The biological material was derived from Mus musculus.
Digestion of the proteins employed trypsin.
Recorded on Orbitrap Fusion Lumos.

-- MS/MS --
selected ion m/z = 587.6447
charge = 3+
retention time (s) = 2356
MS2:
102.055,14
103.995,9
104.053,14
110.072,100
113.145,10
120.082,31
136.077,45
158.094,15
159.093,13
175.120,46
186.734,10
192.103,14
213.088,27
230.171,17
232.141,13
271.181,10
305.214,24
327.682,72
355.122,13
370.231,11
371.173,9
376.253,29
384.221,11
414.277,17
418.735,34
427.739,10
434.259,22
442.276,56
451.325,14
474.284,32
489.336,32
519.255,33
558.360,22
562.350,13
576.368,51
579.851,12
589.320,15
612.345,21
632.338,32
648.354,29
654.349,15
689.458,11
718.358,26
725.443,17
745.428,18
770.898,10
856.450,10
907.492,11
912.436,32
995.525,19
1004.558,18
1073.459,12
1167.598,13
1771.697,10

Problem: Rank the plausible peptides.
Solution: [TMTpro]-ALSLC[Carbamidomethyl]GHEDWIR
How sure: 0.99

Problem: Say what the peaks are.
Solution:
| m/z | ion |
|---|---|
| 102.055 | imm. E |
| 110.072 | imm. H |
| 158.094 | y1-NH3 |
| 159.093 | imm. W |
| 175.120 | y1 |
| 271.181 | y2-NH3 |
| 305.214 | intact tag |
| 355.122 | internal C[Carbamidomethyl]GH |
| 376.253 | b1 |
| 474.284 | y3 |
| 489.336 | b2 |
| 558.360 | b3-H2O |
| 576.368 | b3 |
| 589.320 | y4 |
| 689.458 | b4 |
| 718.358 | y5 |
| 912.436 | y7 |